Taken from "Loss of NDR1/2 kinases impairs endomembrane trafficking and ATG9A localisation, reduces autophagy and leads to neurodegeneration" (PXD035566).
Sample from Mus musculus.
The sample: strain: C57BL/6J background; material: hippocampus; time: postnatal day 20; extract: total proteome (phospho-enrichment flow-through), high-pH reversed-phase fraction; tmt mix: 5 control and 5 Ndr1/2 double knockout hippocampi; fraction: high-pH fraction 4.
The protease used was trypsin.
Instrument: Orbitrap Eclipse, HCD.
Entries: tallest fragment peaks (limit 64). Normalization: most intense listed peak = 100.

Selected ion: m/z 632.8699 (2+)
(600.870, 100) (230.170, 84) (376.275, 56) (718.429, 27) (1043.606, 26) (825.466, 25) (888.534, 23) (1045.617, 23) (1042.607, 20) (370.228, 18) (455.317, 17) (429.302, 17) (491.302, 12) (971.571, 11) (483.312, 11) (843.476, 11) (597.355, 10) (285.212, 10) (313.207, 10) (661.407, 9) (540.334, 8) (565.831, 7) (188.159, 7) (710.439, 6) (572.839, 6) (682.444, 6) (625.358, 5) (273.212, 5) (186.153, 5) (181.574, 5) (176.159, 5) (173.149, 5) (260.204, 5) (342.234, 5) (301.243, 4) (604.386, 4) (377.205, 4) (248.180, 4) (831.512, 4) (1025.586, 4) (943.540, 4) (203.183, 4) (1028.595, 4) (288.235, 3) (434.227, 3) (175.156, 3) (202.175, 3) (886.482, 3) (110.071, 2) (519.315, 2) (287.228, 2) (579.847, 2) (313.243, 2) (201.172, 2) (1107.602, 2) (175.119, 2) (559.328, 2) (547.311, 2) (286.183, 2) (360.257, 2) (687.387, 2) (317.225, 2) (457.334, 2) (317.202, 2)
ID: [TMT6plex]-M[Oxidation]GIGGLDK[TMT6plex]
Confidence: firm
Could also be: n/a
PTMs: a TMT 6/10/11-plex tag on the N-terminus, oxidation on M1 and a TMT 6/10/11-plex tag on K8; Elemental formula: C49[13C]8H99N11[15N]2O16S; Theoretical neutral mass: 1263.7263 Da; Error: -0.8 ppm; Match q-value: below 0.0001; From protein: Vesicle-fusing ATPase (Nsf, P46460); Taxon: Mus musculus; Order not shown by the fragments: none
Annotation: whole tag 230.170, b2-CH4SO 370.228, y1 376.275, b1 377.205, b2 434.227, b3-CH4SO 483.312, y2 491.302, a3 519.315, b4-CH4SO 540.334, b3 547.311, b5-CH4SO 597.355, prec-CH4SO++ 600.870, y3 604.386, y4 661.407, b6-CH4SO 710.439, y5 718.429, b7-CH4SO 825.466, y6 831.512, y7 888.534